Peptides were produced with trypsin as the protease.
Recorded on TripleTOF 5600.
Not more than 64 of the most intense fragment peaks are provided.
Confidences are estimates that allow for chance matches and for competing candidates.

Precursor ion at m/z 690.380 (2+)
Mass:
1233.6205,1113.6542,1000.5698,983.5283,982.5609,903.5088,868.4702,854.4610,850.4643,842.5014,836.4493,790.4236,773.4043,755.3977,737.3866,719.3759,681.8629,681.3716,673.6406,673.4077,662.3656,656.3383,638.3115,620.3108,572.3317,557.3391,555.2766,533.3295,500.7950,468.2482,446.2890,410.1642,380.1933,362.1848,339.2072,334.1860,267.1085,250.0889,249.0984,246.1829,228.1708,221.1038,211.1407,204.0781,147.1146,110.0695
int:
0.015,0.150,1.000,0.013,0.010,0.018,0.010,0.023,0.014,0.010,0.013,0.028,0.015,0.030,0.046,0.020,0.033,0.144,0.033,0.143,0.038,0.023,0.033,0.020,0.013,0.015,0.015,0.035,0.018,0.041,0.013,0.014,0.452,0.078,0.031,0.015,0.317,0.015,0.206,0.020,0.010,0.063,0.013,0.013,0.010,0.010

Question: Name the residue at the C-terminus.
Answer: Lysine, written K.

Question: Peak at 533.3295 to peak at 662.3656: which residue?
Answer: The spacing of 129.0361 matches glutamate (E), whose residue mass is 129.0426.

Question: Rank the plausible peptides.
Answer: EHIPLQESTVVK
Assignment confidence: 0.99
Next best: -

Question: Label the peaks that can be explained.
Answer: 147.1146 [y1], 246.1829 [y2], 446.2890 [y4], 533.3295 [y5], 662.3656 [y6], 790.4236 [y7], 903.5088 [y8], 1000.5698 [y9], 500.7950 [y9(2+)], 1113.6542 [y10], 557.3391 [y10(2+)], 267.1085 [b2], 380.1933 [b3], 228.1708 [y2-H2O], 773.4043 [y7-NH3], 982.5609 [y9-H2O], 983.5283 [y9-NH3], 249.0984 [b2-H2O], 362.1848 [b3-H2O], 681.3716 [precursor-H2O(2+)], 681.8629 [precursor-NH3(2+)], 468.2482 [internal-PLQE], 555.2766 [internal-PLQES], 110.0695 [H immonium]

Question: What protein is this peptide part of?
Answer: Glycogen debranching enzyme (agla, A0A8C4DB78), residues 816 to 827.

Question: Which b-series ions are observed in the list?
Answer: b2 and b3.